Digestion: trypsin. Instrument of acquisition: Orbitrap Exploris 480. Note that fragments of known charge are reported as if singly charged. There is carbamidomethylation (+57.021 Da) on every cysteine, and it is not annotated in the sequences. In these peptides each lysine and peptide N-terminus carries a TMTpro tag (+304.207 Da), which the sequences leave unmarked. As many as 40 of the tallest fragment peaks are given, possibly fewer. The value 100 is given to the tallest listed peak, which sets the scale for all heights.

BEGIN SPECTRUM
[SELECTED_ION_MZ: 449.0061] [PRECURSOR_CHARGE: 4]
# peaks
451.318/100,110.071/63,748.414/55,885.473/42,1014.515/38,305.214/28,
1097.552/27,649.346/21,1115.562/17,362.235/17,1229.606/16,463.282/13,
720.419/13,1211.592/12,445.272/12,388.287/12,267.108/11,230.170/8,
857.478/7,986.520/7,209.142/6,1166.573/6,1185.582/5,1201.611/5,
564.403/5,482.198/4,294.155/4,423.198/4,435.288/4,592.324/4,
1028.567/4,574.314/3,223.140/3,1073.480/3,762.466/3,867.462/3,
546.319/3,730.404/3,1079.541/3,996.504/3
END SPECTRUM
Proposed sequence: GTEGVHETNLK
Posterior probability: 99%
Next best: none close
Matched intensity: 92% | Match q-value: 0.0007 | Neutral mass: 1791.995 Da
Fragment assignments: {"y1": 451.318, "y2": 564.403, "b1": 362.235, "b2": 463.282, "b3": 592.324, "b4": 649.346, "b5": 748.414, "b6": 885.473, "b7": 1014.515, "b8": 1115.562, "b9": 1229.606, "y4-NH3": 762.466, "y6-NH3": 1028.567, "b2-H2O": 445.272, "b3-H2O": 574.314, "b5-H2O": 730.404, "b6-H2O": 867.462, "b7-H2O": 996.504, "b8-H2O": 1097.552, "b9-H2O": 1211.592, "a2": 435.288, "a5": 720.419, "a6": 857.478, "a7": 986.520, "a9": 1201.611, "int HE": 267.108, "int GVH": 294.155, "int EGVH": 423.198, "int HETN": 482.198, "immonium H": 110.071, "tag ion": 305.214}